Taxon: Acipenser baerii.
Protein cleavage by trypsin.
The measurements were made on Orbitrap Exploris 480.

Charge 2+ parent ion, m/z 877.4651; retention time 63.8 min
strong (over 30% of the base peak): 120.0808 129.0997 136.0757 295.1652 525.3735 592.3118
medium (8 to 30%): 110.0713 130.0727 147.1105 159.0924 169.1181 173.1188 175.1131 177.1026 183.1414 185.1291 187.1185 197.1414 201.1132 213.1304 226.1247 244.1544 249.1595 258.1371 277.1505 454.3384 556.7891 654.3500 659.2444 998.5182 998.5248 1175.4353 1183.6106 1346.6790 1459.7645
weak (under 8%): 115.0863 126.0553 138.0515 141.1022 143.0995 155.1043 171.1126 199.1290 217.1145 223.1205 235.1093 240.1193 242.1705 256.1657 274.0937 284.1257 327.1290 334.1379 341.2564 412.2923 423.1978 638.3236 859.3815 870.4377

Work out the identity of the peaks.
295.1652  y2+ +YL
341.2564  b3+ +KLV
454.3384  b4+ +L
525.3735  b5+ +A
998.5248  b9+
556.7891  b10++ +N
1183.6106  b11+ +A
592.3118  b11++
1346.6790  b12+ +Y
1459.7645  b13+ +L
284.1257  internal APD
327.1290  internal PDN
659.2444  internal PDNM(+15.99)NA
136.0757  imm. Y

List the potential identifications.
KLVLAPDNM(+15.99)NAYLYL
Match probability: 0.95
Lower-ranked matches: KLVLAP(+15.99)DNMNAYLYL (0.05)
The peaks do not settle the modification site.

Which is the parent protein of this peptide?
Transferrin-like domain-containing protein (EOD39_6957, A0A444U8B4, Acipenser ruthenus), residues 307 to 321; it is shared, with other genes numbering 4.

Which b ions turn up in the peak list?
b3, b4, b5, b9, b10, b11, b12 and b13.

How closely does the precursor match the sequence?
The theoretical value, m/z 877.4633, yields a relative error of +2.1 ppm.